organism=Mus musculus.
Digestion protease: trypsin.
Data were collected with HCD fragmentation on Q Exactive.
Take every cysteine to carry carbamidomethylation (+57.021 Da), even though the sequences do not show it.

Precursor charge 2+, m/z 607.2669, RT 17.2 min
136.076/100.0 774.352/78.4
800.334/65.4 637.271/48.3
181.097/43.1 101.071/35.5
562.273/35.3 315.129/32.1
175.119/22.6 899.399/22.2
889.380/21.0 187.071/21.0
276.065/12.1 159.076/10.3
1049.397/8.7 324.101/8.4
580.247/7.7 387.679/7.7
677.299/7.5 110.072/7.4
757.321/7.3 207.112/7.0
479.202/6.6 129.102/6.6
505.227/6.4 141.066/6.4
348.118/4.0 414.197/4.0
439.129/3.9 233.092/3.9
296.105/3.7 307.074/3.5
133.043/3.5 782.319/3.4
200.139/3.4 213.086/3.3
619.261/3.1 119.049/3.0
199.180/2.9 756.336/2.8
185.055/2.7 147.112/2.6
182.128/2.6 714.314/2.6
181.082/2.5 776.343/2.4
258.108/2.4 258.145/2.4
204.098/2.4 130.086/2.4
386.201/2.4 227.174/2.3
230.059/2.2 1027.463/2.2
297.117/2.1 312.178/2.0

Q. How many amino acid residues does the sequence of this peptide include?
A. 11 amino acid residues.

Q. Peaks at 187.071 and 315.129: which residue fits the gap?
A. Subtraction gives 128.058, which matches the residue mass of glutamine (Q) (128.059).

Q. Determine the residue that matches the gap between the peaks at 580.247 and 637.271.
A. Delta = 57.024; match: glycine (G) (residue mass 57.021).

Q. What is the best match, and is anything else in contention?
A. {"GEQVYGTCSGR": "confident, 99%"}

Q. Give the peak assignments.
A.
* 101.071 = imm(Q)
* 133.043 = imm(C(cam))
* 136.076 = imm(Y)
* 159.076 = a2
* 175.119 = y1
* 187.071 = b2
* 258.108 = int EQ
* 297.117 = b3-H2O
* 315.129 = b3
* 386.201 = a4
* 414.197 = b4
* 479.202 = y4
* 505.227 = y9-H2O++
* 580.247 = y5
* 619.261 = y6-H2O
* 637.271 = y6
* 782.319 = y7-H2O
* 800.334 = y7
* 899.399 = y8
* 1027.463 = y9

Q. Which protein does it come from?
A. Alpha-defensin 20 (Defa20, Q45VN2), residues 74 to 84; number of other genes with the same peptide: 1.

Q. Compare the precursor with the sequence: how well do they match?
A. That is an error of -0.1 ppm, since the calculated m/z is 607.2669.